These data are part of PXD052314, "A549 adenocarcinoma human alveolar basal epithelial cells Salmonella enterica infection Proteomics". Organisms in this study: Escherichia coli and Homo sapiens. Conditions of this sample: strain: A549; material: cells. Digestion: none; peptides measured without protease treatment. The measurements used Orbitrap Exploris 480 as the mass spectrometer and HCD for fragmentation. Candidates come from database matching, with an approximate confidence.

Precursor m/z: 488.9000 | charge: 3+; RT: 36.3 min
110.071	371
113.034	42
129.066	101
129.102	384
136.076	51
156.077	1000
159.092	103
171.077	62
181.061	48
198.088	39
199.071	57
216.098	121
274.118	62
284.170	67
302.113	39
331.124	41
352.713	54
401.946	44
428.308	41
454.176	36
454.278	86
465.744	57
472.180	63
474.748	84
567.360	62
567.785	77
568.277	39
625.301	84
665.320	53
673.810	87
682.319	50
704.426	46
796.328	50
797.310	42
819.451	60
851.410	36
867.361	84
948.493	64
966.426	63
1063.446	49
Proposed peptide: TNDWEDHLAVKH - 99%
Calculated monoisotopic mass: 1463.6793 Da
Share of listed intensity explained: 68%
Cleavages seen: 10 of 11
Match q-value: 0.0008
Observed mass: 1463.678 Da
Order not shown by the fragments: A9-V10
Peak labels: 110.07 imm H, 156.08 y1, 159.09 imm W, 198.09 b2-H2O, 199.07 b2-NH3, 216.10 b2, 274.12 DW-CO internal, 284.17 y2, 302.11 DW internal, 331.12 b3, 352.71 y6++, 454.28 y4, 465.74 y8-H2O++, 474.75 y8++, 567.36 y5, 567.79 y9++, 625.30 y10++, 673.81 y11-NH3++, 682.32 y11++, 704.43 y6, 819.45 y7, 948.49 y8